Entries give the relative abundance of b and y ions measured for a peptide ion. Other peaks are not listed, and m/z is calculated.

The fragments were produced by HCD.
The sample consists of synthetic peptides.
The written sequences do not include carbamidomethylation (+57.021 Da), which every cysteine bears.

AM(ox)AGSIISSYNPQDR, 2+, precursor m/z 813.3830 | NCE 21
-----
175.119/60 y1;
219.080/190 b2;
290.117/100 b3;
290.146/30 y2;
347.138/90 b4;
418.204/20 y3;
434.170/120 b5;
515.257/530 y4;
547.254/320 b6;
629.300/280 y5;
660.339/370 b7;
704.347/140 y13++;
747.371/110 b8;
777.865/30 y14++;
792.363/200 y6;
834.403/50 b9;
879.396/320 y7;
966.428/1000 y8;
997.466/60 b10;
1079.512/700 y9;
1111.509/190 b11;
1192.596/170 y10;
1279.628/80 y11;
1336.649/120 y12;
1407.686/170 y13;
1451.647/20 b14
-----

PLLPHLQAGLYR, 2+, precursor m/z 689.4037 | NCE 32
-----
175.119/80 y1;
211.144/760 b2;
324.228/120 b3;
338.182/10 y2;
451.266/20 y3;
479.267/330 y8++;
508.288/60 y4;
527.793/590 y9++;
579.325/90 y5;
584.335/110 y10++;
640.877/10 y11++;
707.383/220 y6;
820.468/300 y7;
957.526/130 y8;
1054.579/1000 y9;
1167.663/90 y10
-----

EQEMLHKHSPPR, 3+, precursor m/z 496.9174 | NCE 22
-----
175.119/20 y1;
258.108/140 b2;
297.161/240 y5++;
361.209/100 y6++;
369.224/160 y3;
387.151/30 b3;
429.738/270 y7++;
448.718/20 b7++;
456.257/220 y4;
486.280/270 y8++;
517.248/60 b8++;
518.192/10 b4;
551.801/320 y9++;
560.764/70 b9++;
593.315/110 y5;
616.322/1000 y10++;
680.351/30 y11++;
721.410/10 y6;
768.334/20 b6;
896.429/40 b7
-----

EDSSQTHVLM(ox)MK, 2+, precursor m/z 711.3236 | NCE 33
-----
147.113/690 y1;
245.077/440 b2;
278.153/740 y2;
332.109/170 b3;
419.141/130 b4;
425.189/580 y3;
438.228/140 y7++;
538.273/830 y4;
545.773/210 y9++;
589.289/1000 y10++;
637.341/460 y5;
646.802/140 y11++;
774.400/780 y6;
785.306/270 b7;
875.448/560 y7;
884.374/380 b8;
997.458/290 b9;
1003.506/240 y8;
1090.538/260 y9;
1144.494/190 b10;
1177.570/150 y10
-----

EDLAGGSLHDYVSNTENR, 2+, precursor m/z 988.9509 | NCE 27
-----
175.119/120 y1;
245.077/200 b2;
289.162/390 y2;
358.161/270 b3;
519.252/150 y4;
617.776/260 y10++;
630.273/130 b7;
633.295/160 y5;
720.327/780 y6;
746.345/410 y13++;
774.856/680 y14++;
810.374/620 y15++;
819.396/490 y7;
866.916/880 y16++;
880.416/220 b9;
924.430/180 y17++;
982.459/670 y8;
995.443/460 b10;
1097.486/920 y9;
1158.506/290 b11;
1234.545/1000 y10;
1257.575/320 b12;
1347.629/200 y11;
1548.704/230 y14
-----

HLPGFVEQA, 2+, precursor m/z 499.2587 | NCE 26
-----
218.114/280 y2;
251.150/410 b2;
276.650/10 b5++;
326.184/150 b6++;
347.156/60 y3;
390.706/130 b7++;
405.224/60 b4;
446.225/20 y4;
552.293/680 b5;
651.361/1000 b6;
747.367/60 y7;
780.404/650 b7;
908.462/50 b8
-----

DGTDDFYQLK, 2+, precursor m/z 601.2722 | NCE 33
-----
147.113/520 y1;
173.056/430 b2;
260.197/690 y2;
274.103/270 b3;
388.255/380 y3;
389.130/110 b4;
504.157/60 b5;
515.248/10 y8++;
551.319/840 y4;
651.226/40 b6;
698.387/760 y5;
813.414/840 y6;
928.441/1000 y7;
1029.489/140 y8;
1086.510/20 y9
-----

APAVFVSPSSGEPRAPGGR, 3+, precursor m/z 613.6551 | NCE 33
-----
169.097/200 b2;
175.119/20 y1;
240.134/210 b3;
339.203/90 b4;
355.706/120 y7++;
386.215/20 y4;
457.252/20 y5;
486.271/30 b5;
584.297/250 y12++;
585.340/20 b6;
627.813/530 y13++;
677.347/520 y14++;
710.406/50 y7;
750.881/1000 y15++;
800.416/320 y16++;
835.934/310 y17++;
884.460/20 y18++
-----

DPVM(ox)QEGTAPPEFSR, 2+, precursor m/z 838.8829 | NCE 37
-----
175.119/120 y1;
213.087/260 b2;
262.151/80 y2;
312.155/320 b3;
409.219/190 y3;
459.191/130 b4;
538.262/30 y4;
587.249/30 b5;
635.315/180 y5;
732.367/1000 y6;
803.405/270 y7;
904.452/130 y8;
961.474/640 y9;
1090.516/350 y10;
1218.575/230 y11;
1365.610/30 y12
-----

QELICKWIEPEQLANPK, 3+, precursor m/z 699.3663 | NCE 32
-----
147.113/210 y1;
244.166/440 y2;
258.108/240 b2;
358.208/190 y3;
371.193/150 b3;
429.246/170 y4;
448.745/400 y8++;
479.744/20 b7++;
484.277/50 b4;
536.286/40 b8++;
542.330/210 y5;
644.307/50 b5;
670.388/240 y6;
726.896/60 y12++;
772.402/40 b6;
799.431/200 y7;
806.911/50 y13++;
863.453/40 y14++;
896.484/1000 y8;
919.995/30 y15++;
958.482/50 b7;
975.493/50 b16++;
1025.526/290 y9;
1138.610/180 y10;
1200.608/30 b9;
1324.690/120 y11;
1452.785/20 y12
-----

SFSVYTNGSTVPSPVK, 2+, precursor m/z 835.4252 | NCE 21
-----
147.113/50 y1;
235.108/120 b2;
322.140/150 b3;
343.234/130 y3;
421.208/140 b4;
430.266/40 y4;
527.319/1000 y5;
584.271/90 b5;
625.325/100 y12++;
626.387/100 y6;
674.859/70 y13++;
685.319/60 b6;
718.375/180 y14++;
727.435/80 y7;
799.362/30 b7;
814.467/80 y8;
856.384/30 b8;
871.488/240 y9;
943.416/20 b9;
985.531/280 y10;
1044.463/30 b10;
1086.579/510 y11;
1143.532/120 b11;
1249.642/580 y12;
1327.616/30 b13;
1348.711/60 y13;
1435.743/80 y14;
1523.738/20 b15
-----

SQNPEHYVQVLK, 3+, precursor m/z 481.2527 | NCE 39
-----
147.113/980 y1;
216.098/1000 b2;
260.197/660 y2;
330.141/70 b3;
359.265/250 y3;
443.761/390 y7++;
487.324/240 y4;
508.282/80 y8++;
556.809/210 y9++;
586.392/360 y5;
613.830/20 y10++;
693.295/20 b6;
749.456/420 y6;
856.358/30 b7;
886.515/340 y7;
955.427/20 b8;
1015.557/80 y8;
1112.610/30 y9
-----

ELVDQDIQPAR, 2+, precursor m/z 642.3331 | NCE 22
-----
175.119/60 y1;
243.134/380 b2;
246.156/20 y2;
342.202/130 b3;
343.209/1000 y3;
414.222/40 y7++;
457.229/50 b4;
471.267/370 y4;
471.736/70 y8++;
521.270/180 y9++;
577.812/20 y10++;
584.352/140 y5;
585.288/30 b5;
699.378/210 y6;
700.315/30 b6;
813.399/50 b7;
827.437/100 y7;
941.457/80 b8;
942.464/340 y8;
1041.532/140 y9
-----